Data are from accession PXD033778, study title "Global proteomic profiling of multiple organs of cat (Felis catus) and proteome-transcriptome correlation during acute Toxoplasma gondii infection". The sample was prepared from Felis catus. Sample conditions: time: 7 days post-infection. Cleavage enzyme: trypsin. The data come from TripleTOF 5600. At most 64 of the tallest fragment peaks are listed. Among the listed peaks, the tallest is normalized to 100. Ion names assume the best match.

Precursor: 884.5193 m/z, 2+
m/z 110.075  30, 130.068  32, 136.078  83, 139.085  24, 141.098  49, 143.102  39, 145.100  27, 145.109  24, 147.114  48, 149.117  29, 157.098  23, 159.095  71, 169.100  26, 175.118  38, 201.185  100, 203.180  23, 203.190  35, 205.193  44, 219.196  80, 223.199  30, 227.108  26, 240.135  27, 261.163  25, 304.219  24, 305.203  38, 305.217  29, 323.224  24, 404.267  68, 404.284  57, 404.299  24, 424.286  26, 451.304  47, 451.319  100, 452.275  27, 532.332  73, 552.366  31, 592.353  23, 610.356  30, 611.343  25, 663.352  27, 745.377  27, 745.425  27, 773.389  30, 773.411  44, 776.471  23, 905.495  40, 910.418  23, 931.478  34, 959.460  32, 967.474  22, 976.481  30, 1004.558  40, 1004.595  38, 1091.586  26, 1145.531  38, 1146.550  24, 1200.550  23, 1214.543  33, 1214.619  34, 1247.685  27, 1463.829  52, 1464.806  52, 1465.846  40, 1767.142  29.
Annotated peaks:
404.284 → b1
451.319 → y1
532.332 → b2
610.356 → y8-NH3^2
776.471 → b4
905.495 → b5
1004.558 → b6
Proposed peptide: [+304.2054]-VQMLEVELAK[+304.2054]
How sure: 98%
Runners-up: none found
Modified residues: an iTRAQ 8-plex tag on the N-terminus and an iTRAQ 8-plex tag on K10; Molecular formula: C65[13C]14H138N18[15N]2O22S; Share of listed intensity explained: 15%; Bond coverage: 6 of 9; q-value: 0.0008; Source protein: Plasmalemma vesicle associated protein (PLVAP, A0ABI8A7S7); Observed mass: 1767.024 Da